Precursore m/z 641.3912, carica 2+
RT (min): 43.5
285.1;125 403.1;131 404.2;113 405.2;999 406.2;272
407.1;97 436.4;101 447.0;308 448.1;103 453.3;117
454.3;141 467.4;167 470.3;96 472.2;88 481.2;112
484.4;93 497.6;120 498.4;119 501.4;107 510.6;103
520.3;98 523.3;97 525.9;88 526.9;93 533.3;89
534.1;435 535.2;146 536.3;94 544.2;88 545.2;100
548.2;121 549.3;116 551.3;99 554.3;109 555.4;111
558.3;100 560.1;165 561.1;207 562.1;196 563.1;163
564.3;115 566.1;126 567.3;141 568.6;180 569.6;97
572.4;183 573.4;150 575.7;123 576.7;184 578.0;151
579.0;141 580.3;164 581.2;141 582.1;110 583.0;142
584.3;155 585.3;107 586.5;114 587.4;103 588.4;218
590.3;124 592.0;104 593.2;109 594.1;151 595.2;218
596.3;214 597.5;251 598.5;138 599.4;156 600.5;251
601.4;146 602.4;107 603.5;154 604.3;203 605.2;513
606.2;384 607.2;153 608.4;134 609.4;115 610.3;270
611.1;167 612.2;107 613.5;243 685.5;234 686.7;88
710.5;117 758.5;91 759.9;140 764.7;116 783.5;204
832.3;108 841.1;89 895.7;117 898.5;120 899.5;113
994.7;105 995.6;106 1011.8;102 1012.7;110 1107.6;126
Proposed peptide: [Carbamidomethyl]-GRLNVLANVIR
Conf.: 30%
Alternatives: none found
Neutral mass: 1280.768 Da
What each peak is: b5 at 597.5, y6 at 685.5, y5 at 572.4, b10 at 1107.6, y8 at 898.5, b6 at 710.5, b8 at 895.7, b4-NH3 at 481.2, y4 at 501.4, b9 or y9-NH3 at 994.7, y9 at 1011.8, y6 iso1 at 686.7

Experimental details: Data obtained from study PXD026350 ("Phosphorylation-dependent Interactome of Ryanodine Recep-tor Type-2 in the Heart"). The sample derives from Mus musculus. The sample: material: heart ventricle lysate; treatment: no antibody (beads only). Protease for the digest: trypsin. Acquired on LTQ Orbitrap Discovery with CID. MS2 resolution: low (0.5 m/z tolerance).